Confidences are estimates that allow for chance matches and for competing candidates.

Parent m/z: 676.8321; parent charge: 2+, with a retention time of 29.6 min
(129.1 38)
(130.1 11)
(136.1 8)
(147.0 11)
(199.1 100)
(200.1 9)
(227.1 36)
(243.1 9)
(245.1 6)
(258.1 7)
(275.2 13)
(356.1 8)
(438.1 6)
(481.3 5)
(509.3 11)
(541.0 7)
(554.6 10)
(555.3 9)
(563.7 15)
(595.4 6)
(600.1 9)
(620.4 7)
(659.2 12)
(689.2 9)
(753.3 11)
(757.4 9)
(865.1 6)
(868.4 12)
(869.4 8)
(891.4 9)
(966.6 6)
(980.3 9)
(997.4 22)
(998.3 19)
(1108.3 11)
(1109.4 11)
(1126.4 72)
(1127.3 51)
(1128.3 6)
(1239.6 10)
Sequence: LIEEDEDAYKK, probability 99%
Modified residues: none
Molecular formula: C59H93N13O23
Precursor mass error: -0.8 ppm
Intensity explained: 75%
Bonds covered: 9 of 10
From protein: 60S ribosomal protein L5-B (rpl5.L, Q8AVI7)
Protein's organism: Xenopus laevis
Order not shown by the fragments: E6-D7
Ion assignments: 199.1 -> a2, 1126.4 -> y9, 1127.3 -> y9 isotope, 129.1 -> y1-H2O, 227.1 -> b2, 997.4 -> y8, 563.7 -> y9 2+, 275.2 -> y2, 868.4 -> y7, 509.3 -> y4, 753.3 -> y6, 147.0 -> y1, 1108.3 -> y9-H2O, 1239.6 -> y10, 980.3 -> y8-NH3, 600.1 -> b5, 136.1 -> Y immonium, 869.4 -> y7 isotope, 356.1 -> b3, 620.4 -> y10 2+, 258.1 -> y2-NH3, 438.1 -> y3

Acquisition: The sample is from Xenopus laevis. Sample details: material: egg extract; extract: biotinylated H3.3 N-terminal tail peptide pull-down, streptavidin beads. Proteolysis: trypsin. MS2 spectra: HCD, acquired on Orbitrap Fusion. Fragment m/z values are accurate only to about 0.5.